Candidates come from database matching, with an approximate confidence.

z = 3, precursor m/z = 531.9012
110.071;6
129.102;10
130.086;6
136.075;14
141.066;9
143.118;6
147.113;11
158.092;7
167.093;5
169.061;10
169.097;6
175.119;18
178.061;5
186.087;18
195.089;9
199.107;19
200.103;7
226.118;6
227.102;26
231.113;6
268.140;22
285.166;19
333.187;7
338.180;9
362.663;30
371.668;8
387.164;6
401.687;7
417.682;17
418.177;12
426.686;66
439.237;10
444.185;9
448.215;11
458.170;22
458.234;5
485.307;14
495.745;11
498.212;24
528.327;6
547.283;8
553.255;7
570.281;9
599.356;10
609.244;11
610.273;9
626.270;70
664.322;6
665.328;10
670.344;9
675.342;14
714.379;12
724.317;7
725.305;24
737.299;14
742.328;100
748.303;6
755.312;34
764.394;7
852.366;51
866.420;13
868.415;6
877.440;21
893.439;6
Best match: QRPGMGDPEQC(+57.02)YR [firm, 99%]
Modified residues: carbamidomethylation on C11; Error: -0.4 ppm; Intensity explained: 67%; Bonds covered: 9 of 12; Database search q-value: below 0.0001; From protein: RNA-binding protein lark (NEZAVI_LOCUS15003, A0A9P0MWU7); Protein's organism: Nezara viridula; Precursor neutral mass: 1592.682 Da; Residues the ladder does not order: Q1-R2, P3-G4, G6-D7
Ion assignments:
110.071;6 = none
129.102;10 = none
130.086;6 = none
136.075;14 = immonium Y
141.066;9 = none
143.118;6 = none
147.113;11 = none
158.092;7 = y1-NH3
167.093;5 = none
169.061;10 = none
169.097;6 = none
175.119;18 = y1
178.061;5 = none
186.087;18 = none
195.089;9 = none
199.107;19 = internal PE-CO
200.103;7 = none
226.118;6 = none
227.102;26 = internal PE
231.113;6 = none
268.140;22 = b2-NH3
285.166;19 = b2
333.187;7 = none
338.180;9 = y2
362.663;30 = b7-H2O^2+
371.668;8 = b7^2+
387.164;6 = none
401.687;7 = none
417.682;17 = y6-H2O^2+
418.177;12 = y6-NH3^2+
426.686;66 = y6^2+
439.237;10 = b4
444.185;9 = none
448.215;11 = none
458.170;22 = internal PGMGD
458.234;5 = none
485.307;14 = none
495.745;11 = none
498.212;24 = y3
528.327;6 = none
547.283;8 = none
553.255;7 = b5-NH3
570.281;9 = b5
599.356;10 = none
609.244;11 = y4-NH3
610.273;9 = b6-NH3
626.270;70 = y4
664.322;6 = none
665.328;10 = none
670.344;9 = none
675.342;14 = none
714.379;12 = none
724.317;7 = b7-H2O
725.305;24 = b7-NH3
737.299;14 = y5-H2O
742.328;100 = b7
748.303;6 = none
755.312;34 = y5
764.394;7 = none
852.366;51 = y6
866.420;13 = none
868.415;6 = none
877.440;21 = none
893.439;6 = none

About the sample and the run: The sample material stems from Nezara viridula. The proteins underwent trypsin digestion. The peptides were measured on Q Exactive Plus.